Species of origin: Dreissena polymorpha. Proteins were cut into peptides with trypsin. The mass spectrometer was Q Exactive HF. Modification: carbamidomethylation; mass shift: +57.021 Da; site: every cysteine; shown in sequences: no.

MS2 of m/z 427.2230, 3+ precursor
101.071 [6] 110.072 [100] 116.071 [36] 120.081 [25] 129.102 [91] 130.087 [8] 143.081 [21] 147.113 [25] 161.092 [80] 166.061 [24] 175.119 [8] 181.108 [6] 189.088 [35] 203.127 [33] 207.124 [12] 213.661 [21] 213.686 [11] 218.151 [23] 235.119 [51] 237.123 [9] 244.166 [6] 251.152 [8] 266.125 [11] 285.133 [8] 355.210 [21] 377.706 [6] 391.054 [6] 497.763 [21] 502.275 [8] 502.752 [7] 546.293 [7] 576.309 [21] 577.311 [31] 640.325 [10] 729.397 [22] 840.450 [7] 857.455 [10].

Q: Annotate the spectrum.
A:
147.113 y1
218.151 y2
355.210 y3
502.275 y4
729.397 y6
857.455 y7
497.763 y8++
546.293 y9++
189.088 b2
129.102 y1-H2O
130.087 y1-NH3
161.092 a2
207.124 internal PH-CO
235.119 internal PH
266.125 internal HQ
285.133 internal FH
101.071 Imm-Q
110.072 Imm-H
120.081 Imm-F

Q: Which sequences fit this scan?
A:
1. TSPHQVQFHAK - very strong, 99%